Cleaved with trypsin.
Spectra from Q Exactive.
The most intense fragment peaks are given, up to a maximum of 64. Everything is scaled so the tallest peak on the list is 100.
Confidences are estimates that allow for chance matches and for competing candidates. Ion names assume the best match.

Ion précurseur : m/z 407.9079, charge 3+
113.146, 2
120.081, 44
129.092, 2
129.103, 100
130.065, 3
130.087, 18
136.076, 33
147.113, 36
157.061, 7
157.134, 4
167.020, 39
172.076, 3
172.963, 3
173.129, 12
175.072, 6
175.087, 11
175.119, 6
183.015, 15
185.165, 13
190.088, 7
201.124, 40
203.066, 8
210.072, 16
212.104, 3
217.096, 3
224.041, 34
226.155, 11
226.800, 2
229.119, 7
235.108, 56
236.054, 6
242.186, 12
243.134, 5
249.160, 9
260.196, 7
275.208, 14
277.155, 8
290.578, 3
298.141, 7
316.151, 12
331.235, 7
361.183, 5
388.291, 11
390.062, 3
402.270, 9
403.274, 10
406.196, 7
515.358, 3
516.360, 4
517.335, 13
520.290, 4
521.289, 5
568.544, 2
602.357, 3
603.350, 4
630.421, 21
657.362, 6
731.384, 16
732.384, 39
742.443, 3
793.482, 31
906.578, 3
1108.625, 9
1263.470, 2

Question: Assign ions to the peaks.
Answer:
147.113,y1
275.208,y2
388.291,y3
517.335,y4
630.421,y5
793.482,y6
1108.625,y9
201.124,b2
316.151,b3
129.103,y1-18
130.087,y1-17
298.141,b3-18
173.129,a2
406.196,internal YLE
136.076,immonium Y

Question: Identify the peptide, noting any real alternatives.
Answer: LSDIYLELKK 0.99

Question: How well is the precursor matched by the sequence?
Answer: Theoretical m/z 407.9078; mass error +0.2 ppm.